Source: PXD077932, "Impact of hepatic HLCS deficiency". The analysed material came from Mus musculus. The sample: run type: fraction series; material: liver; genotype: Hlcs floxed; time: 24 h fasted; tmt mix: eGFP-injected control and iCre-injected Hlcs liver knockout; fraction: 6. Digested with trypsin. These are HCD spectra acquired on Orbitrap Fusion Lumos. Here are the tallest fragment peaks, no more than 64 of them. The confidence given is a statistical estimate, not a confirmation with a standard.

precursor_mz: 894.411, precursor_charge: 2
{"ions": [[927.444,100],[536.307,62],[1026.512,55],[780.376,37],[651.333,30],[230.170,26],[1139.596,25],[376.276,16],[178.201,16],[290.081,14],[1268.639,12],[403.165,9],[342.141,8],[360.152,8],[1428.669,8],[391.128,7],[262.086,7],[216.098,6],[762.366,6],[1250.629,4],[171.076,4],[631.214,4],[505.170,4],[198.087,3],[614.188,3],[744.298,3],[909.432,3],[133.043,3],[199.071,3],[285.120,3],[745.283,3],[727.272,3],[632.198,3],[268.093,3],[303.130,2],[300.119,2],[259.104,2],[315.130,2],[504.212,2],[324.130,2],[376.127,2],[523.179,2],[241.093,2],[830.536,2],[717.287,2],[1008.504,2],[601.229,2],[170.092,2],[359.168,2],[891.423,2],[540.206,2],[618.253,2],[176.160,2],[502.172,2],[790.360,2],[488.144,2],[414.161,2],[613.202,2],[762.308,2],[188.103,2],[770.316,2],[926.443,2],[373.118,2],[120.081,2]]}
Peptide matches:
  GSNTC(+57.02)ELVFEDC(+57.02)K(+229.16) [0.99]
Modifications: carbamidomethylation on C5, carbamidomethylation on C12 and a TMT 6/10/11-plex tag on K13
Molecular formula: C71[13C]4H119N18[15N]O27S2
Theoretical neutral mass: 1786.8069 Da
From protein: Isovaleryl-CoA dehydrogenase, mitochondrial (Ivd, Q9JHI5)
Residues: 248-260
Residues the ladder does not order: G1-N3
Assignments: 376.276 [y(1)], 536.307 [y(2)], 651.333 [y(3)], 780.376 [y(4)], 927.444 [y(5)], 1026.512 [y(6)], 1139.596 [y(7)], 1268.639 [y(8)], 1428.669 [y(9)], 259.104 [b(3)], 360.152 [b(4)], 762.308 [b(7)], 762.366 [y(4)-H2O], 909.432 [y(5)-H2O], 1008.504 [y(6)-H2O], 1250.629 [y(8)-H2O], 241.093 [b(3)-H2O], 342.141 [b(4)-H2O], 502.172 [b(5)-H2O], 631.214 [b(6)-H2O], 632.198 [b(6)-NH3], 744.298 [b(7)-H2O], 745.283 [b(7)-NH3], 188.103 [int(NT-CO)], 198.087 [int(NT-H2O)], 216.098 [int(NT)], 262.086 [int(TC(+57.02))], 285.120 [int(SNT-H2O)], 290.081 [int(C(+57.02)E)], 303.130 [int(SNT)], 373.118 [int(TC(+57.02)E-H2O)], 376.127 [int(NTC(+57.02))], 391.128 [int(TC(+57.02)E)], 403.165 [int(C(+57.02)EL)], 504.212 [int(TC(+57.02)EL)], 505.170 [int(NTC(+57.02)E)], 120.081 [imm F], 133.043 [imm C(cam)], 230.170 [whole tag]